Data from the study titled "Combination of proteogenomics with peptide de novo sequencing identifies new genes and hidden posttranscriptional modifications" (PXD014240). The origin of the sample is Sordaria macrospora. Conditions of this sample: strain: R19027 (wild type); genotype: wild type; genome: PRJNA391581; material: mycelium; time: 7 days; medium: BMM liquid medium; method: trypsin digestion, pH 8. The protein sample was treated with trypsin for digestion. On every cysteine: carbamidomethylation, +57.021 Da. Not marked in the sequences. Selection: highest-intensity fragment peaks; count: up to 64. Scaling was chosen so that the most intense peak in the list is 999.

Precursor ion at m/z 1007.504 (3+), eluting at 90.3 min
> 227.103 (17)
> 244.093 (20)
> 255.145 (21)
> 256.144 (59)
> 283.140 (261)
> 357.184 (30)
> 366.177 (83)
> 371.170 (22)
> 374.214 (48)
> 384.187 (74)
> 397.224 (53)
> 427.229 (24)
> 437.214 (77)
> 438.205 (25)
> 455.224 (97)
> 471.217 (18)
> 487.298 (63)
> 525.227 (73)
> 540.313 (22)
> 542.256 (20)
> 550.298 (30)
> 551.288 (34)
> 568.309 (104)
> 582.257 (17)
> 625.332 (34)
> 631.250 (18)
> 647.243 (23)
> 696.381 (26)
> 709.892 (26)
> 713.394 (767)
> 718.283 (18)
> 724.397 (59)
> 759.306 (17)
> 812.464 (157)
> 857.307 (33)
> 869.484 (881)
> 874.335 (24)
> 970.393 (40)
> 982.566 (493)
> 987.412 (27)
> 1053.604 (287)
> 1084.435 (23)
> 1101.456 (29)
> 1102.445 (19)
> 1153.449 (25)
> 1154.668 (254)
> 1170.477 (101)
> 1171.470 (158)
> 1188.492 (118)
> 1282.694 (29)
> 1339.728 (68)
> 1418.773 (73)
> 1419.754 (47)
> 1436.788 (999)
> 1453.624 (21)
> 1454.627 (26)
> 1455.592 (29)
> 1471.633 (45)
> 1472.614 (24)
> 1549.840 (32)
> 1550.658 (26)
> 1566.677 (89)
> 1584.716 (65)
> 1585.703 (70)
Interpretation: QDLNAGCDLNSPWLPGQTAIGVPEIAAGR (secure, 99%)
Chemical formula: C130H206N38O43S
Calculated mass: 3019.4822 Da
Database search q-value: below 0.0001
Species: Sordaria macrospora
Measured neutral mass: 3019.490 Da
Residues the ladder does not order: Q1-D2, L3-N4, G6-C7, P12-W13, P23-E24, A26-R29
Assigned peaks: y4 374.214; y5 487.298; y7 713.394; y8 812.464; y9 869.484; y10 982.566; y11 1053.604; y12 1154.668; y13 1282.694; y14 1339.728; y15 1436.788; b2 244.093; b4 471.217; b5 542.256; b7 759.306; b8 874.335; b9 987.412; b10 1101.456; b11 1188.492; b13 1471.633; b14 1584.716; y15-H2O 1418.773; y15-NH3 1419.754; y15-H2O++ 709.892; b5-NH3 525.227; b6-NH3 582.257; b8-NH3 857.307; b9-NH3 970.393; b10-NH3 1084.435; b11-H2O 1170.477; b11-NH3 1171.470; b13-H2O 1453.624; b14-H2O 1566.677; int(PE) 227.103; int(PGQ) 283.140; int(SPW) 371.170; int(PGQT) 384.187; int(PWL) 397.224; int(PGQTA) 455.224; int(PGQTAI) 568.309; b13-H2O iso1 1454.627